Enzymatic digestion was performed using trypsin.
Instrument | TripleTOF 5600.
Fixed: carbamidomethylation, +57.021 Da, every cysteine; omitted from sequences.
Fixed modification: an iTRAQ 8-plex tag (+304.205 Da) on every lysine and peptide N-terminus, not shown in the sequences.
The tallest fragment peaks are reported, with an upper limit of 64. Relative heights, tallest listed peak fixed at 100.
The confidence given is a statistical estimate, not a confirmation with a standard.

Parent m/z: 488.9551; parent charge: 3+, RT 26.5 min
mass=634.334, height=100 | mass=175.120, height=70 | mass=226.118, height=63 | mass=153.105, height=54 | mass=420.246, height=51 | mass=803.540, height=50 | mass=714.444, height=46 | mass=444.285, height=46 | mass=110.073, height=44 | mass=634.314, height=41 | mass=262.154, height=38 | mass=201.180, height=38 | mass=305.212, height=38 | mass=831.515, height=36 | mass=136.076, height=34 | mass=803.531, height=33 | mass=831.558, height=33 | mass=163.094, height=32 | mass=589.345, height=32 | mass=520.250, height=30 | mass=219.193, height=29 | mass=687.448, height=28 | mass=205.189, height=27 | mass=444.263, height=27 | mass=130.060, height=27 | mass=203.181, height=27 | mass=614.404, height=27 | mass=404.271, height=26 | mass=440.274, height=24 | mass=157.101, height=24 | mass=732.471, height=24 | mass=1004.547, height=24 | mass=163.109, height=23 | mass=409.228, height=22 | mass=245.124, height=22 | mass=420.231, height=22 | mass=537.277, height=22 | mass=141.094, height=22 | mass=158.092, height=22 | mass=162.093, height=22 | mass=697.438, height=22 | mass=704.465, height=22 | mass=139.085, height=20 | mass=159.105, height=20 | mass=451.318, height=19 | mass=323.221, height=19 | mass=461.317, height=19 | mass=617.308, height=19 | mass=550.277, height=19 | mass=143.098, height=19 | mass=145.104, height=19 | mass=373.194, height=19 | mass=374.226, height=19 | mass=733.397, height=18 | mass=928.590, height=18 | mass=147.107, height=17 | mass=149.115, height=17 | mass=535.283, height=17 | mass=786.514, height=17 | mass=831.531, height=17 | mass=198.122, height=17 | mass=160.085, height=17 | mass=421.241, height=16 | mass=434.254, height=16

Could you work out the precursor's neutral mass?
1463.843 Da [(m/z − 1.00728) × 3].

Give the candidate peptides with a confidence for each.
RLGTVPQFSR (0.99)

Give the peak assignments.
y1-NH3 (158.092), y1 (175.120), y2-NH3 (245.124), y2 (262.154), whole tag (305.212), b1 (461.317), y4-NH3 (520.250), y4 (537.277), b3-NH3 (614.404), y5-NH3 (617.308), y5 (634.334), b4-H2O (714.444), b4 (732.471), y6 (733.397), a5 (803.540), b5 (831.531), b6 (928.590), y9 (1004.547)

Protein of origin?
Heparan sulfate proteoglycan 2 (HSPG2, A0ABI8AJ26), residues 183 to 192.